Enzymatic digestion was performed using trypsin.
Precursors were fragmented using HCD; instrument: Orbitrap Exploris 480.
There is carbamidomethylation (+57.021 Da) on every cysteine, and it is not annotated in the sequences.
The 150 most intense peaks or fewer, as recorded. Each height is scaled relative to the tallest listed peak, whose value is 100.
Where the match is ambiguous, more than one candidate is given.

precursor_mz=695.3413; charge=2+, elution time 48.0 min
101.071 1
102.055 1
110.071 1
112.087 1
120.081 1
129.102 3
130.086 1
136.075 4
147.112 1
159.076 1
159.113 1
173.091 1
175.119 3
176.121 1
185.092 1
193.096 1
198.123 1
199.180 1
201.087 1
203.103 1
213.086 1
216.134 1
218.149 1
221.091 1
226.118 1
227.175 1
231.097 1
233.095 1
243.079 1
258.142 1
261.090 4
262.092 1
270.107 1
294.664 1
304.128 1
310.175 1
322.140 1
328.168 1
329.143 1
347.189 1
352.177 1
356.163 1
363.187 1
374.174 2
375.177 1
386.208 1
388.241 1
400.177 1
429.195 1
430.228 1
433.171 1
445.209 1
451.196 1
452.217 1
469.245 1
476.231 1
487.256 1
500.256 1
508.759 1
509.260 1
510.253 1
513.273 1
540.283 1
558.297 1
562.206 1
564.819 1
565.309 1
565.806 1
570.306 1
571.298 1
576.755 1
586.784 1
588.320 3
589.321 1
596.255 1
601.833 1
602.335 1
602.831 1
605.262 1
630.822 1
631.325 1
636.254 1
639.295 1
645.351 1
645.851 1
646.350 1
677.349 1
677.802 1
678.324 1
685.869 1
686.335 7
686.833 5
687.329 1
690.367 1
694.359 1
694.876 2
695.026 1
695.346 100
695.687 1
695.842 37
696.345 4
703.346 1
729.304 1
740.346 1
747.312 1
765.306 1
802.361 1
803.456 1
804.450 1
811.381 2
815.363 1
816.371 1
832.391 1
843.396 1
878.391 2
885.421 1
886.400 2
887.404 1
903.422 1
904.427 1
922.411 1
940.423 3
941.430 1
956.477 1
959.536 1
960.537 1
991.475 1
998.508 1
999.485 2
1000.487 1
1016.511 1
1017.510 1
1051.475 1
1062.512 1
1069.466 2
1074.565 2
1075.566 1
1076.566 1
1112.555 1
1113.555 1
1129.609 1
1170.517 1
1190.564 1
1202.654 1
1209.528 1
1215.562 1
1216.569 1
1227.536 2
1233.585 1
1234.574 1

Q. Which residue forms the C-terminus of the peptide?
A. The residue is arginine (R).

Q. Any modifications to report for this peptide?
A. The answer is no.

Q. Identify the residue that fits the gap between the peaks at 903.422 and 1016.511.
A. That is a gap of 113.089, so it matches leucine or isoleucine (L/I) (residue mass 113.084).

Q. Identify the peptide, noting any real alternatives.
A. EMILAEDAEGRR
Probability correct: 99%

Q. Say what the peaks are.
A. 175.119 y1, 388.241 y3, 588.320 y5, 703.346 y6, 352.177 y6(2+), 832.391 y7, 903.422 y8, 452.217 y8(2+), 1016.511 y9, 508.759 y9(2+), 630.822 y11(2+), 261.090 b2, 374.174 b3, 487.256 b4, 558.297 b5, 802.361 b7, 1215.562 b11, 500.256 y4-17, 570.306 y5-18, 571.298 y5-17, 815.363 y7-17, 885.421 y8-18, 886.400 y8-17, 998.508 y9-18, 999.485 y9-17, 243.079 b2-18, 356.163 b3-18, 469.245 b4-18, 540.283 b5-18, 102.055 a1, 233.095 a2, 686.335 precursor-18(2+), 695.346 precursor(2+), 173.091 AE-28 internal, 199.180 IL-28 internal, 201.087 AE internal, 227.175 IL internal, 429.195 LAED internal, 112.087 imm. R-17, 176.121 y1 13C, 262.092 b2 13C, 375.177 b3 13C, 509.260 y9(2+) 13C, 589.321 y5 13C, 631.325 y11(2+) 13C, 686.833 precursor-18(2+) 13C, 687.329 precursor-18(2+) 13C2, 695.842 precursor(2+) 13C, 696.345 precursor(2+) 13C2, 816.371 y7-17 13C, 887.404 y8-17 13C, 904.427 y8 13C, 1000.487 y9-17 13C, 1017.510 y9 13C, 1216.569 b11 13C
Looks chimeric with: YGTEEATEFSEK/2 at m/z 695.80, with 147.112 y1, 221.091 b2, 322.140 b3, 363.187 y3, 510.253 y4, 639.295 y5, 740.346 y6, 811.381 y7, 940.423 y8, 1069.466 y9, 1170.517 y10, 1227.536 y11